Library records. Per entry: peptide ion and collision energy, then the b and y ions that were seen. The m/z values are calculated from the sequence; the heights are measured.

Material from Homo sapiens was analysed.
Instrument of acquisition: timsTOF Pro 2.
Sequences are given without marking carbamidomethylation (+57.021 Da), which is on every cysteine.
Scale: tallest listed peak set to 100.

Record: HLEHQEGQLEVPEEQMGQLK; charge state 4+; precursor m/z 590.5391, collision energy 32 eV
<pre>
251.150 <34.3> (b2)
323.159 <59.0> (b5²⁺)
380.193 <34.7> (b3)
445.277 <45.4> (y4)
480.220 <100.0> (b8²⁺)
530.261 <55.4> (y9²⁺)
536.762 <55.0> (b9²⁺)
576.317 <42.4> (y5)
601.283 <52.1> (b10²⁺)
650.818 <20.7> (b11²⁺)
704.376 <37.6> (y6)
774.353 <48.3> (b6)
831.374 <34.3> (b7)
833.419 <40.6> (y7)
959.433 <62.4> (b8)
962.461 <10.7> (y8)
1059.514 <29.5> (y9)
1072.517 <37.3> (b9)
1158.582 <31.7> (y10)
1201.560 <39.8> (b10)
</pre>

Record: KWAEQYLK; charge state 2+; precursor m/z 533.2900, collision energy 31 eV
<pre>
315.182 <60.3> (b2)
386.219 <42.4> (b3)
423.260 <40.5> (y3)
515.261 <57.3> (b4)
551.319 <31.7> (y4)
643.320 <41.2> (b5)
680.361 <46.2> (y5)
751.398 <77.9> (y6)
806.383 <78.6> (b6)
919.467 <38.2> (b7)
937.478 <100.0> (y7)
</pre>

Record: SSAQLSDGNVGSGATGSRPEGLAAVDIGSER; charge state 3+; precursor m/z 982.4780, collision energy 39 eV
<pre>
246.108 <100.0> (b3)
487.251 <49.5> (b5)
561.299 <47.7> (y5)
574.283 <33.5> (b6)
657.338 <78.0> (y13²⁺)
676.326 <9.6> (y6)
689.310 <27.5> (b7)
775.394 <30.3> (y7)
846.432 <48.6> (y8)
857.940 <41.3> (y17²⁺)
860.374 <49.5> (b9)
917.469 <53.2> (y9)
959.443 <22.9> (b10)
965.485 <65.6> (y20²⁺)
993.996 <67.0> (y21²⁺)
1043.530 <12.8> (y22²⁺)
1050.501 <70.7> (b23²⁺)
1086.020 <82.6> (b24²⁺)
1087.574 <28.9> (y11)
1103.496 <31.2> (b12)
1129.062 <27.1> (y24²⁺)
1135.554 <54.6> (b25²⁺)
1186.575 <64.7> (y25²⁺)
1193.068 <29.8> (b26²⁺)
1230.091 <48.6> (y26²⁺)
1231.555 <36.7> (b14)
1249.609 <48.2> (b27²⁺)
1286.634 <52.7> (y27²⁺)
1632.757 <32.6> (b18)
</pre>